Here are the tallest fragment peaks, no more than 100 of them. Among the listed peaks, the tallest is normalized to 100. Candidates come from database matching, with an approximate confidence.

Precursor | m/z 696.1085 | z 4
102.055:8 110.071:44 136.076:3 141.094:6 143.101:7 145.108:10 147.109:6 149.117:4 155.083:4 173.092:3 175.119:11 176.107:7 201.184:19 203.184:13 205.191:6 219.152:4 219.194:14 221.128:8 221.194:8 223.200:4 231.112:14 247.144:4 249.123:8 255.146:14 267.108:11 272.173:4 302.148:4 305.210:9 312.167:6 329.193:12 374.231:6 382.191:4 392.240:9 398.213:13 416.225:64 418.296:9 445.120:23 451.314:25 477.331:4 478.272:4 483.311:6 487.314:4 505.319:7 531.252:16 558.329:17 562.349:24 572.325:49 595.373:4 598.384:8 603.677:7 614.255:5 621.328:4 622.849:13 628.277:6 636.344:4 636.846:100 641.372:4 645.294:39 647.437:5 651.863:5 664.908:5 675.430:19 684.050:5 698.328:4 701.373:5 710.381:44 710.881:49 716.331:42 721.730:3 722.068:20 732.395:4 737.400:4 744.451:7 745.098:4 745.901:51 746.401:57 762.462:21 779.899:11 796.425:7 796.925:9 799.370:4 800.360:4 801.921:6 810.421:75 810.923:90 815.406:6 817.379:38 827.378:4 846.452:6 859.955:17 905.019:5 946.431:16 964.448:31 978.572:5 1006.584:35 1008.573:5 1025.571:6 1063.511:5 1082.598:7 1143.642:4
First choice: [+304.2054]-SLGISPFHEFAEVVFTANDSGPR (near certain)
Molecular formula: C119[13C]7H189N32[15N]O38; Calculated mass: 2780.4076 Da; Explained intensity: 74%; Protein: Transthyretin (TTR, O46375); Protein positions: 101-123
Peaks accounted for: 175.12 (y1); 272.17 (y2); 329.19 (y3); 416.23 (y4); 531.25 (y5); 645.29 (y6); 716.33 (y7); 817.38 (y8); 964.45 (y9); 1063.51 (y10); 392.24 (b1); 562.35 (b3); 675.43 (b4); 762.46 (b5); 1006.58 (b7); 1143.64 (b8); 572.33 (b8^2); 636.85 (b9^2); 710.38 (b10^2); 745.90 (b11^2); 810.42 (b12^2); 859.96 (b13^2); 255.15 (y2-NH3); 312.17 (y3-NH3); 398.21 (y4-H2O); 698.33 (y7-H2O); 799.37 (y8-H2O); 800.36 (y8-NH3); 946.43 (y9-H2O); 487.31 (b2-H2O); 744.45 (b5-H2O); 701.37 (b10-H2O^2); 477.33 (a2); 647.44 (a4); 155.08 (internal-GP); 173.09 (internal-TA); 219.15 (internal-VF-CO); 221.13 (internal-FT-CO); 231.11 (internal-FT-H2O); 247.14 (internal-VF); 249.12 (internal-FT); 267.11 (internal-HE); 382.19 (internal-PFH); 102.06 (E immonium); 110.07 (H immonium); 305.21 (intact tag); 710.88 (b10^2+i); 746.40 (b11^2+i); 810.92 (b12^2+i)

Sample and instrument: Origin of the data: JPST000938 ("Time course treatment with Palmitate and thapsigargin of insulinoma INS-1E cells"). Origin (species): Rattus rattus. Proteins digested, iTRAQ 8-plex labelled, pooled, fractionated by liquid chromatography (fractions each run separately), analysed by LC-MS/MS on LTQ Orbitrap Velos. The sample: material: INS-1E insulinoma cells; strain: INS-1E. For digestion, trypsin was used. Which instrument and fragmentation? LTQ Orbitrap Velos and HCD.